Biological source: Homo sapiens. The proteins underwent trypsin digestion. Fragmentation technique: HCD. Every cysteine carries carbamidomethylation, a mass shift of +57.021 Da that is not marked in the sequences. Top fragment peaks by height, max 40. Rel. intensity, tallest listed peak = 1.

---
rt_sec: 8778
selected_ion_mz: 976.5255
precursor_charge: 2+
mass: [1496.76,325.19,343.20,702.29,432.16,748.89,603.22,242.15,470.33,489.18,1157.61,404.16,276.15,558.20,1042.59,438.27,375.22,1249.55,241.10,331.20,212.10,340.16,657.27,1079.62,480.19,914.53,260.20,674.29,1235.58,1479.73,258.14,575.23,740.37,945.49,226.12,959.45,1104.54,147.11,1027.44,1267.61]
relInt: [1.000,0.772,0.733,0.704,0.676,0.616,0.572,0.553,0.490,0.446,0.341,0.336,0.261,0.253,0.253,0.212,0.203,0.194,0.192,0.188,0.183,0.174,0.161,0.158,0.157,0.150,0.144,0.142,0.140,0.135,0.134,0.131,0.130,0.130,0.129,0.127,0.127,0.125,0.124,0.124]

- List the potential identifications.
  #1 IQTLPNQN(deam)QSQTQPLLK	good, 95%

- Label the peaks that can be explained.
  y1 = 147.11, internal PN = 212.10, internal QP = 226.12, b2 = 242.15, y2 = 260.20, b3-18 = 325.19, internal PNQ = 340.16, b3 = 343.20, b4-18 = 438.27, y4 = 470.33, y13-17^2+ = 740.37, y13^2+ = 748.89, y8 = 914.53, y9 = 1042.59, y10 = 1157.61, y13-17 = 1479.73, y13 = 1496.76

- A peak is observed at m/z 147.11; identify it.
  m/z 147.11 is assigned as y1, that is, the last residue (K), charge 1+.